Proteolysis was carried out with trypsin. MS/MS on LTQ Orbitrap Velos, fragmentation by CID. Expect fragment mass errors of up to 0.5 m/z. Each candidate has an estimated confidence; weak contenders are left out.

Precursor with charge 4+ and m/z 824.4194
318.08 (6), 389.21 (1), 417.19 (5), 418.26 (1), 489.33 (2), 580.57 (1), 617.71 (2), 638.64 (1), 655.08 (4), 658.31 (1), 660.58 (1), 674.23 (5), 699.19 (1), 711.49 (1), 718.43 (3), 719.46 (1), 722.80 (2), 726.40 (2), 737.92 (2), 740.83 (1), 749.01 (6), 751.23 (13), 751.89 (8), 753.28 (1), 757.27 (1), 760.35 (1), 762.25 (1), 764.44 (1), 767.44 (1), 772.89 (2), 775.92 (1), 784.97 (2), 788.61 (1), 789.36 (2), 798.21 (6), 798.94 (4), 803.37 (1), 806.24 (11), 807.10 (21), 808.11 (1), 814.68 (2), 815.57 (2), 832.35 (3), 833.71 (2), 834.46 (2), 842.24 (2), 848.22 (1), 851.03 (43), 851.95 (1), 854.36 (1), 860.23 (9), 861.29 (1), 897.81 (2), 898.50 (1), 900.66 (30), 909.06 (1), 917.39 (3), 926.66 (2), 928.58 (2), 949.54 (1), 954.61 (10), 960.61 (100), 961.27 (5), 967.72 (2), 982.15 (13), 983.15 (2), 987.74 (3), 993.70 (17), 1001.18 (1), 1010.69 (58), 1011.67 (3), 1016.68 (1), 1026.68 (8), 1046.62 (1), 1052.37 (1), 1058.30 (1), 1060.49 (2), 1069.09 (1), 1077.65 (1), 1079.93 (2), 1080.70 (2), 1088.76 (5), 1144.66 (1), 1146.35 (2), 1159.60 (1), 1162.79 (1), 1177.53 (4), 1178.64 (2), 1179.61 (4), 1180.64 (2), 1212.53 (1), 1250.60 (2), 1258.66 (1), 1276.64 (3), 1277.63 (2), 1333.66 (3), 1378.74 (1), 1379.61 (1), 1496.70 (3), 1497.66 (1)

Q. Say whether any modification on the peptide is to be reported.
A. None.

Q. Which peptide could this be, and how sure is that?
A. AFVVPGFTDADGVGYVAQGEGVLTVIENGEKR
Match probability: 99%

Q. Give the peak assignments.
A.
y14²⁺ 751.23
y25³⁺ 860.23
y28³⁺ 960.61
y30³⁺ 1026.68
b3 318.08
b4 417.19
b7 718.43
b12 1177.53
b13 1276.64
b14 1333.66
b15 1496.70
b16²⁺ 798.21
b18²⁺ 897.81
y28-NH3³⁺ or y28-H2O³⁺ 954.61
b4 iso1 418.26
b7 iso1 719.46
b12 iso1 1178.64
b13 iso1 1277.63
b15 iso1 1497.66

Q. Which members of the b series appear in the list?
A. b3, b4, b7, b12, b13, b14, b15, b16 and b18.

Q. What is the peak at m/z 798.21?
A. m/z 798.21 corresponds to b16²⁺, i.e. the first 16 residues (AFVVPGFTDADGVGYV), charge 2+.